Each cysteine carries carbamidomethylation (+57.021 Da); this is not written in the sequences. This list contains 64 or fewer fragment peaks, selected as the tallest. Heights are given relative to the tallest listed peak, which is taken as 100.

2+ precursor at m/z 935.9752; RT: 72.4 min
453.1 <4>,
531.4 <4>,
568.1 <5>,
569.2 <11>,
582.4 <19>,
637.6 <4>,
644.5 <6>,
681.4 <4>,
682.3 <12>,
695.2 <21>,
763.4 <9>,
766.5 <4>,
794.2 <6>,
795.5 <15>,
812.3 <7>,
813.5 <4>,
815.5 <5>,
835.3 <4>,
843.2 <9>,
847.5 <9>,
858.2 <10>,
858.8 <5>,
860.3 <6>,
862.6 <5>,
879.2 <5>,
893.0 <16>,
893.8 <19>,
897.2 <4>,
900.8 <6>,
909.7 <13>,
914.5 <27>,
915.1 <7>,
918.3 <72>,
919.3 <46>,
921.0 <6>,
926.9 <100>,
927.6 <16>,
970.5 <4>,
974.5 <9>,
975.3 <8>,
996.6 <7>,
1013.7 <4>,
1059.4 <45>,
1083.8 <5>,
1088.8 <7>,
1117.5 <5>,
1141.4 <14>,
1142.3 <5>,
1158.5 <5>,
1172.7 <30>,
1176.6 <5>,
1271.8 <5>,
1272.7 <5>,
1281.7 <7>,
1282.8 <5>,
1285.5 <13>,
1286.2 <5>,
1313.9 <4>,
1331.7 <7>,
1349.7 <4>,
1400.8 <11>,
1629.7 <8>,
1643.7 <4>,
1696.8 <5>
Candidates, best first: {"QLTQDLLNSYIENEGK(+6)": "99%"}
Modifications: a heavy SILAC label on K16 | Molecular formula: C74[13C]6H129N21O30 | Error: -3.0 ppm | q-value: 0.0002 | Protein match: Heat shock 70 kDa protein 4L (Hspa4l, P48722) | Location: 591-606 | Protein's organism: Mus musculus | Observed mass: 1869.936 Da
What each peak is: 568.1: b5-H2O | 569.2: b5-NH3 | 582.4: y5 | 681.4: b6-H2O | 682.3: b6-NH3 | 695.2: y6 | 795.5: b7-NH3 | 812.3: b7 | 813.5: b7 M+1 | 815.5: y14^2 | 858.2: y7 | 926.9: p-H2O^2 | 1059.4: y9 | 1158.5: b10-H2O | 1172.7: y10 | 1176.6: b10 | 1272.7: b11-NH3 | 1285.5: y11 | 1400.8: y12 or b12-H2O | 1629.7: y14 | 1643.7: b14-H2O

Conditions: This sample is of Mus musculus origin. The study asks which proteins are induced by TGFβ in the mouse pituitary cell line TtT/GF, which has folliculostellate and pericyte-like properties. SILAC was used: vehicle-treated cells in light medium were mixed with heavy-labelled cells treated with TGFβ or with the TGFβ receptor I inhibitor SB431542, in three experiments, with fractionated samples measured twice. Digestion of the proteins employed trypsin. Recorded on LTQ Orbitrap. Low-resolution MS/MS; allow 0.5 m/z on fragment masses.